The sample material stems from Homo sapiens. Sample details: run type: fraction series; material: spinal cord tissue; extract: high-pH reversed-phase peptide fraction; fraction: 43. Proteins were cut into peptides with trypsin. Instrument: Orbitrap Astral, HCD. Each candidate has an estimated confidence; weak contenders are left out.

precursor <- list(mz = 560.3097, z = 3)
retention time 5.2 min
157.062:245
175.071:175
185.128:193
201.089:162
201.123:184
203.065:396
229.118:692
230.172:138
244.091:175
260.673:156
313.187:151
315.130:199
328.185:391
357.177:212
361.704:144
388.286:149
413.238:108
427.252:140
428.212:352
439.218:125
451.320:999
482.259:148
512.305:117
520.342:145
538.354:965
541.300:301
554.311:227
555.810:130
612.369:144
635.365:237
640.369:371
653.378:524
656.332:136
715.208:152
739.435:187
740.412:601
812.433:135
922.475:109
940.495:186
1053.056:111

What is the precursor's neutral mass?
Neutral mass: 1677.907 Da; formula: (m/z − 1.00728) × 3.

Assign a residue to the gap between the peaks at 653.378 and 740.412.
A difference of 87.034 is observed; it matches serine (S), residue mass 87.032.

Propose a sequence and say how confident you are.
LAQDLVVEASDSK(tmtpro) (prob. 99%)

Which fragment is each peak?
451.320 → y1
538.354 → y2
653.378 → y3
740.412 → y4
940.495 → y6
185.128 → b2
313.187 → b3
428.212 → b4
541.300 → b5
640.369 → b6
739.435 → b7
520.342 → y2-H2O
260.673 → y2-H2O²⁺
635.365 → y3-H2O
361.704 → y4-H2O²⁺
612.369 → a6
554.311 → prec-H2O³⁺
175.071 → internal SD-CO
201.089 → internal EA
201.123 → internal DL-CO
203.065 → internal SD
229.118 → internal DL
244.091 → internal QD
315.130 → internal AQD
328.185 → internal DLV
357.177 → internal QDL

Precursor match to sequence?
m/z (calc) = 560.3109; error = -2.2 ppm.